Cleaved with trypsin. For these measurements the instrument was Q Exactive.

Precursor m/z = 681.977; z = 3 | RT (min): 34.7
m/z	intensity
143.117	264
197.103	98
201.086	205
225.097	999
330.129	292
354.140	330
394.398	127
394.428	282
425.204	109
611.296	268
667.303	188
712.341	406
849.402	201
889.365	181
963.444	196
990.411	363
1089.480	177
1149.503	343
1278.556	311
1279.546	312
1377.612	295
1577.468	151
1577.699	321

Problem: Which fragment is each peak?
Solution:
m/z 611.296: y4+
m/z 712.341: y5+ +T
m/z 849.402: y6+ +H
m/z 425.204: y6++
m/z 963.444: y7+ +N
m/z 1149.503: y9+ +GE
m/z 1278.556: y10+ +E
m/z 1377.612: y11+ +V
m/z 225.097: b2+ +SH
m/z 354.140: b3+ +E
m/z 667.303: b6+ +AEI
m/z 197.103: a2+
m/z 201.086: EA internal
m/z 330.129: EAE internal

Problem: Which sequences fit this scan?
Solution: SHEAEIVEGENHTYC(+57.02)IR (confidence 0.99)

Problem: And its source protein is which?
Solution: Filamin A (FLNA, F1N169), residues 2185 to 2201 (other genes whose proteins hold it: 2).

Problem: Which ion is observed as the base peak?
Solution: m/z 225.097 is due to b2+, that is, the first 2 residues (SH), charge 1+.

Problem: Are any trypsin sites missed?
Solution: No, none.